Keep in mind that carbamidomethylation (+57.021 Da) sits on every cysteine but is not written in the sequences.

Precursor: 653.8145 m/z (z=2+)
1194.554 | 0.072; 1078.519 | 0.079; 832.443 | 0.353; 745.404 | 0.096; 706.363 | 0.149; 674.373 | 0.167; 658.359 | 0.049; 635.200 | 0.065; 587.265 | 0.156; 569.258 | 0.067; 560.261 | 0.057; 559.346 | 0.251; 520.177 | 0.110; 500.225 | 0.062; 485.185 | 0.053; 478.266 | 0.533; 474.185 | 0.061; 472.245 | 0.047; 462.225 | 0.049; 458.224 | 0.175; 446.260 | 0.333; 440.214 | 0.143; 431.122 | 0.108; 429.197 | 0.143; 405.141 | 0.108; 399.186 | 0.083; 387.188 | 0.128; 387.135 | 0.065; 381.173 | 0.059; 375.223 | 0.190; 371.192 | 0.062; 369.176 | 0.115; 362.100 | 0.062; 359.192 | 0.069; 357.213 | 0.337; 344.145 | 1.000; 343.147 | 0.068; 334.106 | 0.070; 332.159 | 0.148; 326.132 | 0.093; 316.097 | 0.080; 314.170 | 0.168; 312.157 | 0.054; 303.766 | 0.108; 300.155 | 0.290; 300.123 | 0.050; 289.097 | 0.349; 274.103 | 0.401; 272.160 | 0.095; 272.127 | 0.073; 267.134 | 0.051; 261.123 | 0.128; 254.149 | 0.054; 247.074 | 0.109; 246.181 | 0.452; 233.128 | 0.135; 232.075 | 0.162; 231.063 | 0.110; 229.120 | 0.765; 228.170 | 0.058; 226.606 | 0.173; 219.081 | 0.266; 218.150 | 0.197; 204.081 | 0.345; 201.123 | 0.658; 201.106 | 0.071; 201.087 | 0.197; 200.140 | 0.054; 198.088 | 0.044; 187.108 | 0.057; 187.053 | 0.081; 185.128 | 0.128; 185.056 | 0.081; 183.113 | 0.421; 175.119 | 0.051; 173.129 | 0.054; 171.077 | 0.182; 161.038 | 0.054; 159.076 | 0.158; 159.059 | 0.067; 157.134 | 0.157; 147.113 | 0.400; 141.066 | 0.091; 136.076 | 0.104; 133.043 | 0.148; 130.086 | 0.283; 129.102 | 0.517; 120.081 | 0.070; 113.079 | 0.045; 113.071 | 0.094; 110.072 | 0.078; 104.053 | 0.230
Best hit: LDDMSADLAEVK
Match confidence: high
Modifications: none
Elemental formula: C54H91N13O22S
Calculated mass: 1305.6122 Da
Precursor error: +1.7 ppm
Intensity explained: 51%
Backbone bonds with an ion: 10 of 11
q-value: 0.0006
Protein: ATP-binding cassette sub-family F member 2 (Dmel\CG9281, Q9VXR5)
Protein's organism: Drosophila melanogaster
Residues the ladder does not order: L1-D2
Matched peaks: 147.113 y1 +K, 246.181 y2 +V, 375.223 y3 +E, 446.260 y4 +A, 559.346 y5 +L, 674.373 y6 +D, 745.404 y7 +A, 832.443 y8 +S, 1078.519 y10 +DM, 229.120 b2 +LD, 344.145 b3 +D, 129.102 y1-H2O, 130.086 y1-NH3, 228.170 y2-H2O, 357.213 y3-H2O, 326.132 b3-H2O, 201.123 a2, 274.103 internal-SAD, 300.155 internal-ADL, 314.170 internal-LAE, 316.097 internal-DMS-H2O, 334.106 internal-DMS, 362.100 internal-DDM, 371.192 internal-ADLA, 387.188 internal-SADL, 405.141 internal-DMSA, 429.197 internal-DLAE, 104.053 immonium M

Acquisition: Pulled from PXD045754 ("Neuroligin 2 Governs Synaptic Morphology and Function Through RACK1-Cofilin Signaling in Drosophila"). Source organism: Drosophila melanogaster. Recorded for this sample: extract: affinity pull-down. Enzymatic digestion was performed using trypsin. Tandem mass spectra were obtained on Q Exactive by means of HCD fragmentation.